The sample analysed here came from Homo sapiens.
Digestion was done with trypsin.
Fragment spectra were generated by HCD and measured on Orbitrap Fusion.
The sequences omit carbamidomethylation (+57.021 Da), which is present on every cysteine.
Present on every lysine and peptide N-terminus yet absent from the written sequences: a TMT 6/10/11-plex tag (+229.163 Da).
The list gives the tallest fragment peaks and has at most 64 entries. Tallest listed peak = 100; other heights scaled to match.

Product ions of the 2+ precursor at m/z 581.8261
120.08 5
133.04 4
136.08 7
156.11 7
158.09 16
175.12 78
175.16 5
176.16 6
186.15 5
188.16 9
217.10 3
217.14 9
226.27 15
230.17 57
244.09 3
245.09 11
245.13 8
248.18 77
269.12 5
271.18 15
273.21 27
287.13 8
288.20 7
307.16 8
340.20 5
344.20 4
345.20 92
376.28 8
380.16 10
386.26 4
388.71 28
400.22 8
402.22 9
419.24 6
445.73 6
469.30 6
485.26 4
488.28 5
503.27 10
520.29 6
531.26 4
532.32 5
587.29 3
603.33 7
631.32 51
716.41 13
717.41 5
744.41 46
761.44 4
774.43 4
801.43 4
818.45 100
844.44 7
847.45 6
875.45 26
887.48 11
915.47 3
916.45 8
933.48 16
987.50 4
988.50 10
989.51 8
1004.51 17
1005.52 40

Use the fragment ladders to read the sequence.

The neutral mass calculated from the precursor m/z 581.8261 and charge 2+ is 1161.638 Da.

y ions in order from the C-terminus, measured from water plus a proton (19.018):
y1 175.12: +156.10 = R
y2 288.20: +113.08 = L/I
y3 419.24: +131.04 = M
y4 532.32: +113.08 = L/I
y6 761.44: +229.12 = a gap consistent with Q + T
y7 818.45: +57.01 = G
Delta mass, final y ion to intact peptide (MH+): 344.19 = maybe D, after taking off the terminal +229.16

b series, read from the N-terminus, starting from a proton (1.007):
b1 345.20: +344.19 = maybe D, after taking off the terminal +229.16
b2 402.22: +57.02 = G
b3 503.27: +101.05 = T
b4 631.32: +128.05 = Q
b5 744.41: +113.09 = L/I
b6 875.45: +131.04 = M
From the final b ion to the whole peptide (MH+ minus water): 269.18 = a gap consistent with L/I + R

From these steps alone: <gap 344.19>GTQLMLR. I and L are not distinguished.

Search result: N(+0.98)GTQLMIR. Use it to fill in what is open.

Gap 344.19 -> (+229.16)-N(+0.98) (344.190)
The whole peptide comes to 1161.638 Da, against 1161.638 measured.

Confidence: high
Fragment ions: y1 at 175.12, y2 at 288.20, y3 at 419.24, y4 at 532.32, y6 at 761.44, y7 at 818.45, b1 at 345.20, b2 at 402.22, b3 at 503.27, b4 at 631.32, b5 at 744.41, b6 at 875.45, y1-NH3 at 158.09, y2-NH3 at 271.18, y7-NH3 at 801.43, b3-H2O at 485.26, a4 at 603.33, a5 at 716.41, a6 at 847.45, internal GTQ-H2O at 269.12, internal GTQ at 287.13, internal GTQL at 400.22, intact tag at 230.17